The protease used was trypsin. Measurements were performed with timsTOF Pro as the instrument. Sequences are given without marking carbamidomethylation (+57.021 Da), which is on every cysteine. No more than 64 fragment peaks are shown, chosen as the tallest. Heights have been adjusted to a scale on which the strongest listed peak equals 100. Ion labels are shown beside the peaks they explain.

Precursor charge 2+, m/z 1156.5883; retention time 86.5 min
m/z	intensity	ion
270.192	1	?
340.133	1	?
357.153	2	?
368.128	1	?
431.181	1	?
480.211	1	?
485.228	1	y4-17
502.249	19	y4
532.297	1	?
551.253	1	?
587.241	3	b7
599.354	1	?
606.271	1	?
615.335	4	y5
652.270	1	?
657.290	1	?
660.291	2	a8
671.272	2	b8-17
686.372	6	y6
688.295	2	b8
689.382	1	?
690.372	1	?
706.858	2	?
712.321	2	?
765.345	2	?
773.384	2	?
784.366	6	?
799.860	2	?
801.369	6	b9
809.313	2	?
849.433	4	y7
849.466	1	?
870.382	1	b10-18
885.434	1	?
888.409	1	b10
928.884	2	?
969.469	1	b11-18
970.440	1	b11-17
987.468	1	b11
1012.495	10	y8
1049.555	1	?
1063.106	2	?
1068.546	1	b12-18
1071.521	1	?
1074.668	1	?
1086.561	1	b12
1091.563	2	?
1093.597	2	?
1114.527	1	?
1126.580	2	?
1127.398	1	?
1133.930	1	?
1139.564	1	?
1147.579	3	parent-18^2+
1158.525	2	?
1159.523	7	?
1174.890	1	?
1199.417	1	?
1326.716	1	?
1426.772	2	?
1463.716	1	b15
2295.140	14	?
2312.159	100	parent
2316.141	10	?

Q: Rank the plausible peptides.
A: ASGNGEATLSVVTLYYALPEEK
Certainty: very strong, 99%

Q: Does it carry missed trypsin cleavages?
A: No.

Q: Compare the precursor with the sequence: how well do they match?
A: Calc. m/z 1156.5865, error +1.6 ppm.

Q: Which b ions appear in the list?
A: b7, b8, b9, b10, b11, b12 and b15.